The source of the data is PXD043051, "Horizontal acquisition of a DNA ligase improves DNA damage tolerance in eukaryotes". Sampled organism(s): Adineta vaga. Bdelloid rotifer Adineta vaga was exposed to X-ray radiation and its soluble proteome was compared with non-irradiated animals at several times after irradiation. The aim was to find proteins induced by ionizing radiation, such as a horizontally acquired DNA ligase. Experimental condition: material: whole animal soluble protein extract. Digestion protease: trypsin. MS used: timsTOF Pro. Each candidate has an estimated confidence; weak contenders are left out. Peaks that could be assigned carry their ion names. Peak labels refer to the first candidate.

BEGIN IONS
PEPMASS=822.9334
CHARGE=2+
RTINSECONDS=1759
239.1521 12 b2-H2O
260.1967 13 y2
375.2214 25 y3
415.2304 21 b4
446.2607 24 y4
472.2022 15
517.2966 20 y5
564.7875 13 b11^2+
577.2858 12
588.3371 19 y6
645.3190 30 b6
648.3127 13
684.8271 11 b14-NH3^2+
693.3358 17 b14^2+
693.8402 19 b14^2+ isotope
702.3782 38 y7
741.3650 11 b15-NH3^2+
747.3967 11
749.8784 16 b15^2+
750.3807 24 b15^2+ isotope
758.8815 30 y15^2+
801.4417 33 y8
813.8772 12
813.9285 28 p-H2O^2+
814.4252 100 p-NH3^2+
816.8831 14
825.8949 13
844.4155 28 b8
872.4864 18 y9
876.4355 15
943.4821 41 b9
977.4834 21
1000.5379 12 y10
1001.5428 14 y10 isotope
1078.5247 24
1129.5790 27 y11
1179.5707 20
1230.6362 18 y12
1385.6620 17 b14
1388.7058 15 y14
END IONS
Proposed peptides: {"KQSATEQAVNAAADLK": "99%"}
Theoretical neutral mass: 1643.8479 Da
Mass error: +2.7 ppm
Explained intensity: 80%
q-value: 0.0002
Protein: Lea1-C (D4NWE1)
Protein positions: 20-35
Precursor neutral mass: 1643.852 Da
Peptide ends: one end was not made by the enzyme